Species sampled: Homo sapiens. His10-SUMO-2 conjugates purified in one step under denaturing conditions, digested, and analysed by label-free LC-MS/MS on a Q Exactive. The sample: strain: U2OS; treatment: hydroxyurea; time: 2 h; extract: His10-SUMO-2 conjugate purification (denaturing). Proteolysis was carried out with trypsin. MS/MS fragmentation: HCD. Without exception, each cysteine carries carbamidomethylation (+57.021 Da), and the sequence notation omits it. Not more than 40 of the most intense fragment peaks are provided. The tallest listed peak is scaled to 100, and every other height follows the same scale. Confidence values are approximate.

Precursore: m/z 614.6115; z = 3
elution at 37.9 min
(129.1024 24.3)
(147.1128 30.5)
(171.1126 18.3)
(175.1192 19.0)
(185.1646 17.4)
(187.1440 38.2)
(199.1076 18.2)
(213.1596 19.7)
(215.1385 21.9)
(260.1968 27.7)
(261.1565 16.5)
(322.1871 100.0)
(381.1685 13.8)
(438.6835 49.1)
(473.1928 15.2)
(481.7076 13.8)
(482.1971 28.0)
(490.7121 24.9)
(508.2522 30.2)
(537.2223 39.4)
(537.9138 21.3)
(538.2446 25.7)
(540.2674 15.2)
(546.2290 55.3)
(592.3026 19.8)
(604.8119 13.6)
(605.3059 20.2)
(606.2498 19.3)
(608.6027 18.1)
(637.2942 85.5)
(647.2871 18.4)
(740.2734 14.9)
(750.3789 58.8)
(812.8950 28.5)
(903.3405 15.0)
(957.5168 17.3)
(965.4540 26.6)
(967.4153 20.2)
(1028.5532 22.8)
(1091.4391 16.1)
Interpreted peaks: 175.1192 = y1; 322.1871 = y2; 508.2522 = y4; 637.2942 = y5; 750.3789 = y6; 647.2871 = b6; 381.1685 = b7^2; 438.6835 = b8^2; 482.1971 = b9^2; 1091.4391 = b10; 546.2290 = b10^2; 473.1928 = b9-18^2; 537.2223 = b10-18^2; 608.6027 = prec-17^3
Best hit: SGDHLHNDSQIEADFR at M+1
Chance of being right: 90%
Backbone bonds with an ion: 9 of 15
Observed mass: 1840.813 Da (M+1 peak)